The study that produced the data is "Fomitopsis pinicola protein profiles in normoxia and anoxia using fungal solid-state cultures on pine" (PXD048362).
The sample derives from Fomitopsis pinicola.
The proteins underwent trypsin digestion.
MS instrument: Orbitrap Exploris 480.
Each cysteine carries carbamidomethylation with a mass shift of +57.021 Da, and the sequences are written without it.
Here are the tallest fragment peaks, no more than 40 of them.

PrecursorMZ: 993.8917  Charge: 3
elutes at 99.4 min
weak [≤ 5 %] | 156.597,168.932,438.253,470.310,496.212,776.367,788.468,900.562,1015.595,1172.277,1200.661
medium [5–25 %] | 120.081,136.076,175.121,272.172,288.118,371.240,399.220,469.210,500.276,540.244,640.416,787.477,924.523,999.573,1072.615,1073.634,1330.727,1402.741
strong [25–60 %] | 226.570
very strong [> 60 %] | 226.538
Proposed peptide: TADLVLLDVAPLSLGVAMQGDIFGIVVPR (confidence 90%)
Modifications: none
Chemical formula: C136H227N33O39S
Calculated monoisotopic mass: 2978.6515 Da
Precursor error: +0.6 ppm
Intensity explained: 29%
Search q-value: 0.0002
Protein: non-chaperonin molecular chaperone ATPase (FOMPIDRAFT_1021055, S8ENZ4)
Observed mass: 2978.653 Da
Residues the ladder does not order: T1-D3, L4-V5, L6-V16, A17-M18, G24-I25
Peak labels:
* 120.081 = Imm-F
* 175.121 = y1
* 272.172 = y2
* 288.118 = b3
* 371.240 = y3
* 470.310 = y4
* 500.276 = b5
* 640.416 = y6
* 787.477 = y7
* 900.562 = y8
* 1015.595 = y9
* 1072.615 = y10
* 1200.661 = y11
* 1402.741 = y13